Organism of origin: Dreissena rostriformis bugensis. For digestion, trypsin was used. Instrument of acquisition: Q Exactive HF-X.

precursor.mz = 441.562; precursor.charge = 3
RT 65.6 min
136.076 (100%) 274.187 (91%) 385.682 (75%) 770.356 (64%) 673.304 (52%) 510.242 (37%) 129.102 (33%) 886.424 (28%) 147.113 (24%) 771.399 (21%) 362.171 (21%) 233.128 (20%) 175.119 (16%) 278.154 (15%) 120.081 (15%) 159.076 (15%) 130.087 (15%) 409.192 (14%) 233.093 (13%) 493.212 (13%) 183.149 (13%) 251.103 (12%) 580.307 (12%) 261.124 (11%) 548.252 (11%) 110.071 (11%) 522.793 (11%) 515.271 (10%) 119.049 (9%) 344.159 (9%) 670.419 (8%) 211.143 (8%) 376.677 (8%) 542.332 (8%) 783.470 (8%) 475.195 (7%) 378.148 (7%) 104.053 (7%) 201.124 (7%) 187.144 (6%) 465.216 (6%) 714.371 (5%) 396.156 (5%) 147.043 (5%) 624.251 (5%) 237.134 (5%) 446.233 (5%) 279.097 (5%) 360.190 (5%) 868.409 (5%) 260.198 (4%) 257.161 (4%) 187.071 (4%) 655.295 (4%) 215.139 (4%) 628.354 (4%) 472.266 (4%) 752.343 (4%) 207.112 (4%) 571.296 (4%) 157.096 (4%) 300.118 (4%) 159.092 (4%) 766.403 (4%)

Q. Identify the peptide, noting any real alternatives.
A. YDTIRIDGDVR 99%

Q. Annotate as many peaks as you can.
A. y1 at 175.119; y2 at 274.187; y4 at 446.233; y8²⁺ at 472.266; y9²⁺ at 522.793; y10²⁺ at 580.307; b2 at 279.097; y2-NH3 at 257.161; y10-H2O²⁺ at 571.296; a2 at 251.103; immonium Y at 136.076

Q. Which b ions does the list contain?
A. b2.

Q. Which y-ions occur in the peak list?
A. y1, y2, y4, y8, y9 and y10.

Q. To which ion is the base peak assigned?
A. m/z 136.076 = immonium Y; the immonium ion of tyrosine.